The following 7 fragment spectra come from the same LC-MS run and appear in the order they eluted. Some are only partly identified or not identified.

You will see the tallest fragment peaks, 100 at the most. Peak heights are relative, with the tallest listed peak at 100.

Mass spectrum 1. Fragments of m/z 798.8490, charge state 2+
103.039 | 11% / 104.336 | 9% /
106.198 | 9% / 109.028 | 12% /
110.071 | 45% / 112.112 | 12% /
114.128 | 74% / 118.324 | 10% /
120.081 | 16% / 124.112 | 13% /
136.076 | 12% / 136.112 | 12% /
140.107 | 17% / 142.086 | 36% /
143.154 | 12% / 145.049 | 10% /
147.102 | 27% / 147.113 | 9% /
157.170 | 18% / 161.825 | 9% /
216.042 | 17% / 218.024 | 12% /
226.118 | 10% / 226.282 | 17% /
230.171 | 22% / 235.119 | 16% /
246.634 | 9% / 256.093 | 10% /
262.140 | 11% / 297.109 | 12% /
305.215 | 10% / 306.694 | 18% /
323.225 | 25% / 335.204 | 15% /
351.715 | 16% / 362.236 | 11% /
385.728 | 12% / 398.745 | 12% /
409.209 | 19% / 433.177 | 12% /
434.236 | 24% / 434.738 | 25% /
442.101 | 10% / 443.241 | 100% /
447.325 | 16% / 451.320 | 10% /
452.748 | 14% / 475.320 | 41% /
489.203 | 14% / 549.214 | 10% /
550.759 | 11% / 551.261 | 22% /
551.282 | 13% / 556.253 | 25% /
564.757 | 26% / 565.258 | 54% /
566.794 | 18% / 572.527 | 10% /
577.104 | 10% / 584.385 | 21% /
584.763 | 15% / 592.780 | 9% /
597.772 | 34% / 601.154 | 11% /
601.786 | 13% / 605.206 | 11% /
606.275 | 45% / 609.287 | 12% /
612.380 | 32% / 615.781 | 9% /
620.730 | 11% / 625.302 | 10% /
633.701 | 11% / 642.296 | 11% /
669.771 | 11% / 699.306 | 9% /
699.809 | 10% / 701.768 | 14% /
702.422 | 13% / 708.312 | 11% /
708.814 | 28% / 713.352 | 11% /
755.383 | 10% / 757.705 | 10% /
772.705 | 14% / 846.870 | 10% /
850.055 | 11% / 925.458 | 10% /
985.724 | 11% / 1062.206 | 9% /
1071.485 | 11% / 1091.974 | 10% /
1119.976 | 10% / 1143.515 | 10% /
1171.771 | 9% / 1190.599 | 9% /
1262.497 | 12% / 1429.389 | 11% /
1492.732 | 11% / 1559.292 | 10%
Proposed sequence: [+304.2071]-GLHGTDY[+79.9663]TADY
ID confidence: 0.90
Other possibilities: [+304.2071]-GLHGTDYTADY[+79.9663] [0.05]
Mods: a TMTpro tag on the N-terminus and phosphorylation on Y7
Bond coverage: 8 of 10
From protein: Importin-13 (IPO13, O94829)
Marked peaks for the first candidate: {"110.071": "Imm-H", "136.076": "Imm-Y", "216.042": "Imm-Y(ph)", "297.109": "y2", "305.215": "cleaved tag", "362.236": "b1", "385.728": "b5++", "434.236": "b6-H2O++", "434.738": "b6-H2O++ isotope", "443.241": "b6++", "447.325": "a2", "475.320": "b2", "564.757": "b7++", "584.385": "a3", "606.275": "b8-H2O++", "612.380": "b3", "699.306": "b10-H2O++", "699.809": "b10-H2O++ isotope", "708.312": "b10++"}

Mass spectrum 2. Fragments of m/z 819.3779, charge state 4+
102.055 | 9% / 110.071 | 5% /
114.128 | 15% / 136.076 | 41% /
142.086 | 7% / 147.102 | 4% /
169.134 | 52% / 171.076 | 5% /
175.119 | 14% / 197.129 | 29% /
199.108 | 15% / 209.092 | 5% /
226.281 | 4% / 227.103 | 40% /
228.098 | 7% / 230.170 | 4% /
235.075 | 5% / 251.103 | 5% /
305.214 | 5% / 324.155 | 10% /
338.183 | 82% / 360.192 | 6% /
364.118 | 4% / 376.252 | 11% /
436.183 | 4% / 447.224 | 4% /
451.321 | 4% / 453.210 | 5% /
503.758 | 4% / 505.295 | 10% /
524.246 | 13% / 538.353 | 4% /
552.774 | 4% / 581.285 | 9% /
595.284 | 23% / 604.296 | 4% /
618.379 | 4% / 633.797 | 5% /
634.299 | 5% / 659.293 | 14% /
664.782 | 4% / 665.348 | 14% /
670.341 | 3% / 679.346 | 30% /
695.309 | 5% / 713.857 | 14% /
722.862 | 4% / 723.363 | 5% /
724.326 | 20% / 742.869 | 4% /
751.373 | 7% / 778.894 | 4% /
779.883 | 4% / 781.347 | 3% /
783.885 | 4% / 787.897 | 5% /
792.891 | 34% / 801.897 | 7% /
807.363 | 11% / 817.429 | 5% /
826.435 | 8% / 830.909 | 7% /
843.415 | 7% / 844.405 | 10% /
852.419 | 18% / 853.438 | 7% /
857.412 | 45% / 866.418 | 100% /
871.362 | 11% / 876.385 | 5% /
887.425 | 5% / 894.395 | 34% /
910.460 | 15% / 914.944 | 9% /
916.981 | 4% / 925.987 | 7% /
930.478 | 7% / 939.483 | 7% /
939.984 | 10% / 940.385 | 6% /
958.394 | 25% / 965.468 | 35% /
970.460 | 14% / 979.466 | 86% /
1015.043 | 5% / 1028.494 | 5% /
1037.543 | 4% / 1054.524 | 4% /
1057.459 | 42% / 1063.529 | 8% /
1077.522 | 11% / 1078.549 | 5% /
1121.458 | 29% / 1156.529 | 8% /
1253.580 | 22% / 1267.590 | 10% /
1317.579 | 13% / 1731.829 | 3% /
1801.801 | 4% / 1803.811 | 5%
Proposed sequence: [+304.2071]-AELSY[+79.9663]RGPVSGTEPEPVYSM[+15.9949]EAADYR
ID confidence: 0.98
Mods: a TMTpro tag on the N-terminus, phosphorylation on Y5 and oxidation on M20
Bond coverage: 21 of 25
From protein: Src substrate cortactin (CTTN, Q14247)
Marked peaks: {"102.055": "Imm-E", "136.076": "Imm-Y", "169.134": "int(PV-CO)", "175.119": "y1", "197.129": "int(PV)", "199.108": "int(EP-CO)", "209.092": "int(EP-H2O)", "227.103": "int(EP)", "235.075": "int(SM[+15.9949])", "251.103": "int(YS)", "305.214": "cleaved tag", "324.155": "int(PEP)", "338.183": "y2", "360.192": "int(PVY)", "364.118": "int(SM[+15.9949]E)", "376.252": "b1", "436.183": "y7++", "447.224": "int(PVYS)", "453.210": "y3", "505.295": "b2", "524.246": "y4", "552.774": "b6++", "581.285": "b7++", "595.284": "y5", "618.379": "b3", "659.293": "y11++", "670.341": "b9-H2O++", "679.346": "b9++", "713.857": "b10-H2O++", "722.862": "b10++", "723.363": "b10++ isotope", "724.326": "y6", "751.373": "b11++", "792.891": "b12-H2O++", "801.897": "b12++", "807.363": "y7-CH4SO", "857.412": "b13-H2O++", "866.418": "b13++", "871.362": "y7", "894.395": "y8-CH4SO", "914.944": "b14++", "940.385": "y8-H2O", "958.394": "y8", "970.460": "b15-H2O++", "979.466": "b15++", "1057.459": "y9-CH4SO", "1077.522": "b17++", "1121.458": "y9", "1156.529": "y10-CH4SO", "1253.580": "y11-CH4SO", "1317.579": "y11", "1731.829": "b13"}

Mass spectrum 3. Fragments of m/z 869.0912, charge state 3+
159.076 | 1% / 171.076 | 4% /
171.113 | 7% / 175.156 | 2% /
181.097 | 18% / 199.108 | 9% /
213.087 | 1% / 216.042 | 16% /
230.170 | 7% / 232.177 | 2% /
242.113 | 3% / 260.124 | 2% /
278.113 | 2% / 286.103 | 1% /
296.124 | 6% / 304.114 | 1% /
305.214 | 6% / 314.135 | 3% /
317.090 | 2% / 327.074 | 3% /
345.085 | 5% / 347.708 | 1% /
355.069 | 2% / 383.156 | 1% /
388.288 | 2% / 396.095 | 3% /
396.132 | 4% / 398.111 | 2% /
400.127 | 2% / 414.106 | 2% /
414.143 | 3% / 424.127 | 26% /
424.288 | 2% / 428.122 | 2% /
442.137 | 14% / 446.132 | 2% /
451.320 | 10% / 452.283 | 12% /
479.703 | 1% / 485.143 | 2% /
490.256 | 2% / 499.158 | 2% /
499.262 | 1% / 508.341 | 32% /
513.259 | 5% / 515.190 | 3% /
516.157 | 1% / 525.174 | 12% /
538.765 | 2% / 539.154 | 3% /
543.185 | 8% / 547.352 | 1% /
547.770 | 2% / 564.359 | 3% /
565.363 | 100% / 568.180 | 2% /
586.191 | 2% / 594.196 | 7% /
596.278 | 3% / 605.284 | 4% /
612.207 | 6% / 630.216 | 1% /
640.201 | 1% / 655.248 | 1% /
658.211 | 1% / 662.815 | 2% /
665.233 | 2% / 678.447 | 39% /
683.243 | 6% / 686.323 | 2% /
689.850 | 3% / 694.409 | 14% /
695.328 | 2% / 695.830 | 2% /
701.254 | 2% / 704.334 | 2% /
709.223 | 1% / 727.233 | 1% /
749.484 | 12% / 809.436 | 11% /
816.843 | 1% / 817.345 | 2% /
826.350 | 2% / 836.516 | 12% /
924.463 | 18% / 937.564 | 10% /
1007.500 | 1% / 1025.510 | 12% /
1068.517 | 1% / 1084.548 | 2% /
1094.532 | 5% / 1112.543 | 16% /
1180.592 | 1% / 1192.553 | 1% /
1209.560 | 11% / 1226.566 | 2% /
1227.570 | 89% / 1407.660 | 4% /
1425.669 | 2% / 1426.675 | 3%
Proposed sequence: [+304.2071]-FLEDDTSDPTY[+79.9663]TSALGGK[+304.2071]
ID confidence: 0.98
Mods: a TMTpro tag on the N-terminus, phosphorylation on Y11 and a TMTpro tag on K18
Bond coverage: 15 of 17
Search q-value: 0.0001
From protein: Ephrin type-B receptor 2 (EPHB2, P29323)
Marked peaks: {"159.076": "int(SA)", "171.113": "int(LG)", "181.097": "int(PT-H2O)", "199.108": "int(PT)", "213.087": "int(DP)", "216.042": "Imm-Y(ph)", "242.113": "int(TSA-H2O)", "260.124": "int(TSA)", "286.103": "int(DTS-H2O)", "296.124": "int(DPT-H2O)", "304.114": "int(DTS)", "305.214": "cleaved tag", "314.135": "int(DPT)", "317.090": "int(TY[+79.9663]-CO)", "327.074": "int(TY[+79.9663]-H2O)", "345.085": "int(TY[+79.9663])", "424.127": "int(PTY[+79.9663]-H2O)", "424.288": "a1", "428.122": "int(TY[+79.9663]T-H2O)", "442.137": "int(PTY[+79.9663])", "446.132": "int(TY[+79.9663]T)", "451.320": "y1", "452.283": "b1", "508.341": "y2", "543.185": "int(PTY[+79.9663]T)", "547.352": "b2-H2O", "565.363": "b2", "630.216": "int(PTY[+79.9663]TS)", "678.447": "y4", "689.850": "y10++", "694.409": "b3", "701.254": "int(PTY[+79.9663]TSA)", "749.484": "y5", "809.436": "b4", "836.516": "y6", "924.463": "b5", "937.564": "y7", "1007.500": "b6-H2O", "1025.510": "b6", "1084.548": "a7", "1094.532": "b7-H2O", "1112.543": "b7", "1180.592": "y8", "1209.560": "b8-H2O", "1227.570": "b8", "1407.660": "b10-H2O", "1425.669": "b10", "1426.675": "b10 isotope"}

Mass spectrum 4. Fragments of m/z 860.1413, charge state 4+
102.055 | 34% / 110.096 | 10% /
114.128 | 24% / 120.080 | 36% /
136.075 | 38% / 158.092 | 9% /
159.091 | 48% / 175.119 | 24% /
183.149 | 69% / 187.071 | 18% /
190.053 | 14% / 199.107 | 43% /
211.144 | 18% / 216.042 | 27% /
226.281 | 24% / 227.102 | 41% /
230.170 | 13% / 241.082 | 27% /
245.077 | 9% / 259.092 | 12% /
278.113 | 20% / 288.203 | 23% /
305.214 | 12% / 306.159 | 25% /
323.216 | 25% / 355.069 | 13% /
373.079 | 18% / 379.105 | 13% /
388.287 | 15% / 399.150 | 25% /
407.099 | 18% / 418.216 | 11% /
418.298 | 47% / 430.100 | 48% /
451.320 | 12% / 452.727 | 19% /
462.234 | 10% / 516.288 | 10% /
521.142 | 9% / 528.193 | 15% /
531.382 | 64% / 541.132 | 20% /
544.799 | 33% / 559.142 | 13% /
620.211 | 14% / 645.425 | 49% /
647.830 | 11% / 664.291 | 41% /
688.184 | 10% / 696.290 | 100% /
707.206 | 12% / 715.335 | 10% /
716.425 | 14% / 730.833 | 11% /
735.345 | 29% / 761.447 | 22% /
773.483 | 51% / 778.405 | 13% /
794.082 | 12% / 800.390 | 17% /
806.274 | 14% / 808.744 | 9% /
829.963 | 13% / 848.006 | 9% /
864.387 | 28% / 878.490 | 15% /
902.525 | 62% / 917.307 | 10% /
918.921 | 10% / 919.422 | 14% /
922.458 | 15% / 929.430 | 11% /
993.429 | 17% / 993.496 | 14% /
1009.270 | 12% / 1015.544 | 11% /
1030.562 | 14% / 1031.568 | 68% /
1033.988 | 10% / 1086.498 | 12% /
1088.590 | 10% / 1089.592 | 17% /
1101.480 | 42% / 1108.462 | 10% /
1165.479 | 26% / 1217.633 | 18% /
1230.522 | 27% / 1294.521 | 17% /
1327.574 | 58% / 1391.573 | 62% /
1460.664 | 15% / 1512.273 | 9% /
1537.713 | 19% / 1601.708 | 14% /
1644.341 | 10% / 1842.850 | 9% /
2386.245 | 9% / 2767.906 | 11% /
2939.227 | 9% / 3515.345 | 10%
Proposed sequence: [+304.2071]-LLNQEEGEY[+79.9663]YNVPIPEGDEEGNM[+15.9949]ELR
ID confidence: 0.98
Mods: a TMTpro tag on the N-terminus, phosphorylation on Y9 and oxidation on M23
Bond coverage: 19 of 25
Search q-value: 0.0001
From protein: Protein kinase C alpha type (PRKCA, P17252)
Marked peaks: {"102.055": "Imm-E", "136.075": "Imm-Y", "158.092": "y1-NH3", "175.119": "y1", "216.042": "Imm-Y(ph)", "288.203": "y2", "305.214": "cleaved tag", "399.150": "int(PEGD)", "418.298": "b1", "430.100": "int(GEY[+79.9663])", "521.142": "int(Y[+79.9663]YN)", "528.193": "int(PEGDE)", "531.382": "b2", "559.142": "int(EGEY[+79.9663])", "620.211": "int(Y[+79.9663]YNV)", "645.425": "b3", "664.291": "y12-CH4SO++", "696.290": "y12++", "735.345": "y6", "773.483": "b4", "800.390": "y7-CH4SO", "864.387": "y7", "902.525": "b5", "929.430": "y8-CH4SO", "993.429": "y8", "1031.568": "b6", "1088.590": "b7", "1101.480": "y10-CH4SO", "1108.462": "y9", "1165.479": "y10", "1217.633": "b8", "1230.522": "y11-CH4SO", "1294.521": "y11", "1327.574": "y12-CH4SO", "1391.573": "y12", "1460.664": "b9", "1537.713": "y14-CH4SO", "1601.708": "y14"}

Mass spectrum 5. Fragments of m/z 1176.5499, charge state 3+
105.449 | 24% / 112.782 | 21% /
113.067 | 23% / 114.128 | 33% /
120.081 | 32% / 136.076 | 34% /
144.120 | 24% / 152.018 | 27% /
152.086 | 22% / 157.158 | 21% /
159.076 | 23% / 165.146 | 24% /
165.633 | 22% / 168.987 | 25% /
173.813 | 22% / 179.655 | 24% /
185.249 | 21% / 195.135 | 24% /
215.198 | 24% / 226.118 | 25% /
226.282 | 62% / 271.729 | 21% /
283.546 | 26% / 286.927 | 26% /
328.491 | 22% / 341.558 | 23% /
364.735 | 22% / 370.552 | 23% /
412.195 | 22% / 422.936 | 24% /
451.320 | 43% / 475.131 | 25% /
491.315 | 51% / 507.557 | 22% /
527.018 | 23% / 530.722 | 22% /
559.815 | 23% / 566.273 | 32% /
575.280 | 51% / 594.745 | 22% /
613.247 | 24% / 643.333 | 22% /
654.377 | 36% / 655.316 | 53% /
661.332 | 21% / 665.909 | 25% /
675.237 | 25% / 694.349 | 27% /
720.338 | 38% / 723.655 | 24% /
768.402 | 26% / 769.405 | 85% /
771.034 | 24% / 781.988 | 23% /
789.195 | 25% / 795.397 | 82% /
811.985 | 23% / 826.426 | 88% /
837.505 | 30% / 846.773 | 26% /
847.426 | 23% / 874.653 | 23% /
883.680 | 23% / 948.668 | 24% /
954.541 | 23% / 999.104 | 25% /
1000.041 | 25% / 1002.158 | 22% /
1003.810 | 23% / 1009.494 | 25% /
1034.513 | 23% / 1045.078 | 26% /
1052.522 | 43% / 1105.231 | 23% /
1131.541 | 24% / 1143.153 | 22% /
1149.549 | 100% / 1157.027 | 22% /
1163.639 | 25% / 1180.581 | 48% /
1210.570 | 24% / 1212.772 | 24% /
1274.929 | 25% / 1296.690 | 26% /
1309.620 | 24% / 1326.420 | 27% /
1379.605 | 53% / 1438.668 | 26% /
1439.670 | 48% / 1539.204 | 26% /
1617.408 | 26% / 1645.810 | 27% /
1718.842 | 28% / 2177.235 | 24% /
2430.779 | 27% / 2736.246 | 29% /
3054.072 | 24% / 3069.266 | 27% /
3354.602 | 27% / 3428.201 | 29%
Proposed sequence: [+304.2071]-SVYDGPEQEEYSTFVIDDPQETY[+79.9663]K[+304.2071]
ID confidence: 0.99
Mods: a TMTpro tag on the N-terminus, phosphorylation on Y23 and a TMTpro tag on K24
Bond coverage: 13 of 23
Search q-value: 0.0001
From protein: Ras GTPase-activating protein 3 (RASA3, Q14644)
Marked peaks: {"120.081": "Imm-F", "136.076": "Imm-Y", "451.320": "y1", "491.315": "b2", "566.273": "y6-H2O++", "575.280": "y6++", "613.247": "int(PEQEE)", "654.377": "b3", "694.349": "y2", "769.405": "b4", "795.397": "y3", "826.426": "b5", "1034.513": "b7-H2O", "1052.522": "b7", "1131.541": "y6-H2O", "1149.549": "y6", "1180.581": "b8", "1309.620": "b9", "1379.605": "y8", "1438.668": "b10"}

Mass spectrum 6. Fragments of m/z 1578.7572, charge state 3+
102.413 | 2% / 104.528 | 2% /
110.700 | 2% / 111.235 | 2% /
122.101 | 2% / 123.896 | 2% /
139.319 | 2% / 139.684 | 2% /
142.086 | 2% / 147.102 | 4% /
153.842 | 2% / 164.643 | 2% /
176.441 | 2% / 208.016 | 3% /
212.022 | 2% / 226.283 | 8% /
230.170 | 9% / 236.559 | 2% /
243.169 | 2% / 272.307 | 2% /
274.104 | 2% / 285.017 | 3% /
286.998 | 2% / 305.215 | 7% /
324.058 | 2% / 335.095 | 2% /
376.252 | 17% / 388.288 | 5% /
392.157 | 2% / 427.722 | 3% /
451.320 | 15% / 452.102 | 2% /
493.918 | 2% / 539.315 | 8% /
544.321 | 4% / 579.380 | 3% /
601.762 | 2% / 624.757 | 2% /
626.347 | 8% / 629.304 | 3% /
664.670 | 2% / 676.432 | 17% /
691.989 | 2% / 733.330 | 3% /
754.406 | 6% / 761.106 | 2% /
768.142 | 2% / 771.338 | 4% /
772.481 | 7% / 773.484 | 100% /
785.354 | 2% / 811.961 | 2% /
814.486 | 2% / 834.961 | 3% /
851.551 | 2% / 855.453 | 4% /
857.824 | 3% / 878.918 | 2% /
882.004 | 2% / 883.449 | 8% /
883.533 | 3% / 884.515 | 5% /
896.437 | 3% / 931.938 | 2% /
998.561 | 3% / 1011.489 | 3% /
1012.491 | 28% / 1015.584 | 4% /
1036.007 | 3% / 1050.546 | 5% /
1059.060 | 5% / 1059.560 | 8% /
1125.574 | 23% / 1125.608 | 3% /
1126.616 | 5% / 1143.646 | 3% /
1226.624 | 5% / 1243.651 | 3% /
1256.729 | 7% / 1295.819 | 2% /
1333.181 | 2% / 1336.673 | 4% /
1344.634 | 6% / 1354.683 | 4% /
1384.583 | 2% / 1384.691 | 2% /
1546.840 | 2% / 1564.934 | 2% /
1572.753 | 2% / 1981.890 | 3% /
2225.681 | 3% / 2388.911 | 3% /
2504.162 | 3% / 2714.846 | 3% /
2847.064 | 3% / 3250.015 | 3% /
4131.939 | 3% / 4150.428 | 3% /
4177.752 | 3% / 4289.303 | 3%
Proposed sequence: [+304.2071]-AYSQEEITQGFEETGDTLY[+79.9663]APYSTHFQLQNQPPQK[+304.2071]
ID confidence: 0.80
Other possibilities: [+304.2071]-AYSQEEITQGFEET[+79.9663]GDTLYAPYSTHFQLQNQPPQK[+304.2071] [0.10]; [+304.2071]-AYSQEEITQGFEETGDT[+79.9663]LYAPYSTHFQLQNQPPQK[+304.2071] [0.10]
From protein: Retinoic acid-induced protein 3 (GPRC5A, Q8NFJ5)
Marked peaks for the first candidate: {"274.104": "int(TGD)", "305.215": "cleaved tag", "376.252": "b1", "451.320": "y1", "539.315": "b2", "579.380": "y2", "626.347": "b3", "676.432": "y3", "733.330": "int(PYSTHF)", "754.406": "b4", "773.484": "y4", "834.961": "y11++", "855.453": "a5", "883.449": "b5", "884.515": "y5-NH3", "998.561": "y6-NH3", "1012.491": "b6", "1015.584": "y6", "1050.546": "y15-NH3++", "1059.060": "y15++", "1059.560": "y15++ isotope", "1125.574": "b7", "1126.616": "y7-NH3", "1143.646": "y7", "1226.624": "b8", "1256.729": "y8", "1336.673": "b9-H2O", "1354.683": "b9", "1572.753": "precursor-H2O+++"}

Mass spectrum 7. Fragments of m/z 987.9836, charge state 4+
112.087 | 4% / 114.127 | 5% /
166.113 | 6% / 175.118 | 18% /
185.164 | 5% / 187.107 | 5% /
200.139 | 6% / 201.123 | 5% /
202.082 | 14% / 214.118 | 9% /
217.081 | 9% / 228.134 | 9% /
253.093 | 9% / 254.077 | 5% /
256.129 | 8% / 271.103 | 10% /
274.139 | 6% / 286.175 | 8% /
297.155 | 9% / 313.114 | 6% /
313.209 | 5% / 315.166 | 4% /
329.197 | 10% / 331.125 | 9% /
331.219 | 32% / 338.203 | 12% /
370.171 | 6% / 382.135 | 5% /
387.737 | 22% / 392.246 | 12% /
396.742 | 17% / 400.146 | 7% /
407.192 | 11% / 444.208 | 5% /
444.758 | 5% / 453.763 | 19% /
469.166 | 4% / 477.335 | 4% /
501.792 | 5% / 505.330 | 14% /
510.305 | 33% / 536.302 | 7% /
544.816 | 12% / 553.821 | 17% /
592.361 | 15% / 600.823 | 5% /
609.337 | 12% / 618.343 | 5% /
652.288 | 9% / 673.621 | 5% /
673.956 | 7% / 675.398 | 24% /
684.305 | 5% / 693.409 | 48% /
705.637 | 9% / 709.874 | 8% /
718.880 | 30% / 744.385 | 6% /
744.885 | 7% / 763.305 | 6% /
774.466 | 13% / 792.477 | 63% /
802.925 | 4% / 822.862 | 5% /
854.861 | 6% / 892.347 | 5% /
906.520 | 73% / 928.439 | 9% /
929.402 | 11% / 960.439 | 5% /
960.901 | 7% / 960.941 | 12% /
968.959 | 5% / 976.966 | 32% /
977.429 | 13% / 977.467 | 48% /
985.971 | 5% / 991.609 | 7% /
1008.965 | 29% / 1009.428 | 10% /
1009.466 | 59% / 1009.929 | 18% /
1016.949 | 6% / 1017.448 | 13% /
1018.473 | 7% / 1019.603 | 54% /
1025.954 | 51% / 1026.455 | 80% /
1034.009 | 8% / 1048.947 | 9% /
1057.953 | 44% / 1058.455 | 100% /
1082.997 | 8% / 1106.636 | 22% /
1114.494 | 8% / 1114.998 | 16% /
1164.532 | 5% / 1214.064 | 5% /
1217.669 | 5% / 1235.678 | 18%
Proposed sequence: [+304.2071]-SISTVNLSENSSVVIPPPDY[+79.9663]LEC[+57.0215]LSM[+15.9949]GAAADRR
ID confidence: 0.75
Other possibilities: [+304.2071]-SISTVNLSENSSVVIPPPDYLEC[+57.0215]LS[+79.9663]M[+15.9949]GAAADRR [0.25]
From protein: BAR/IMD domain-containing adapter protein 2-like 1 (BAIAP2L1, Q9UHR4)
Marked peaks for the first candidate: {"112.087": "Imm-R-NH3", "166.113": "y2++", "175.118": "y1", "214.118": "int(AAA)", "256.129": "int(SSV-H2O)", "274.139": "int(SSV)", "286.175": "int(SVV)", "297.155": "int(TVN-H2O)", "313.114": "int(SEN-H2O)", "313.209": "y2-H2O", "315.166": "int(TVN)", "331.125": "int(SEN)", "331.219": "y2", "392.246": "b1", "407.192": "int(PPPD)", "444.208": "int(NLSE)", "477.335": "a2", "505.330": "b2", "592.361": "b3", "675.398": "b4-H2O", "693.409": "b4", "705.637": "y18+++", "763.305": "int(PPPDY[+79.9663]L)", "774.466": "b5-H2O", "792.477": "b5", "822.862": "y14-CH4SO++", "854.861": "y14++", "906.520": "b6", "960.901": "y16++", "977.429": "y26+++", "991.609": "a7", "1009.428": "y17++", "1009.929": "y17++ isotope", "1019.603": "b7", "1025.954": "y18-CH4SO++", "1026.455": "y18-CH4SO++ isotope", "1048.947": "y18-H2O++", "1057.953": "y18++", "1058.455": "y18++ isotope", "1106.636": "b8", "1114.494": "y19++", "1114.998": "y19++ isotope", "1217.669": "b9-H2O", "1235.678": "b9"}

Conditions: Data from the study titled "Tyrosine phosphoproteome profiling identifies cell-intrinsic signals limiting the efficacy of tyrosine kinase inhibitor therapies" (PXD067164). Species of origin: Homo sapiens. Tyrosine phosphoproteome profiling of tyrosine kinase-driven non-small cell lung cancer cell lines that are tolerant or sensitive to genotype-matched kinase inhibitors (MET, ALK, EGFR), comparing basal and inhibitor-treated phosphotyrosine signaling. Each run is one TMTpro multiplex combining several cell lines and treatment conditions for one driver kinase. The sample: material: cultured cancer cells; medium: RPMI-1640 with 10% FBS; extract: phosphotyrosine peptide immunoprecipitation then Fe-NTA enrichment. The protease used was trypsin. Spectra from Orbitrap Exploris 480, fragmentation method HCD.